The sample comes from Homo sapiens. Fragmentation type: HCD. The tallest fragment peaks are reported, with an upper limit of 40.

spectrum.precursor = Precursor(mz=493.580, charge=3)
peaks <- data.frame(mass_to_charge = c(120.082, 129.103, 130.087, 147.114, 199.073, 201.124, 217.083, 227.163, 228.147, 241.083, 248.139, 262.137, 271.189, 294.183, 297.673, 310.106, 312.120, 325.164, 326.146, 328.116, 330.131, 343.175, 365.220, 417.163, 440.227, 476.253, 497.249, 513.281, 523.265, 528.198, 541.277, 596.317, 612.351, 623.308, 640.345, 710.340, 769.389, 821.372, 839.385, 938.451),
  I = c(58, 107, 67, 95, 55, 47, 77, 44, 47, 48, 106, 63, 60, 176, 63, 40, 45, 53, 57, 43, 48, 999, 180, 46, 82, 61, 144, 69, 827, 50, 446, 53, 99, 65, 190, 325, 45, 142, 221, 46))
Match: RADPTVESEEAFK (0.99)
Mods: none | Intensity explained: 88% | Cleavages seen: 10 of 12 | Neutral mass: 1477.718 Da | Order taken from the database: R1-A2
Identified fragments: immonium F at 120.082; y1-H2O at 129.103; y1-NH3 at 130.087; y1 at 147.114; internal ES-H2O at 199.073; internal TV at 201.124; internal ES at 217.083; b2 at 228.147; b5-H2O²⁺ at 262.137; y2 at 294.183; internal EEA-H2O at 312.120; b3-H2O at 325.164; b3-NH3 at 326.146; internal EEA at 330.131; b3 at 343.175; y3 at 365.220; internal SEEA at 417.163; b4 at 440.227; y4-H2O at 476.253; a5 at 513.281; b5-H2O at 523.265; b5 at 541.277; a6 at 612.351; y5 at 623.308; b6 at 640.345; y6 at 710.340; b7 at 769.389; y7-H2O at 821.372; y7 at 839.385; y8 at 938.451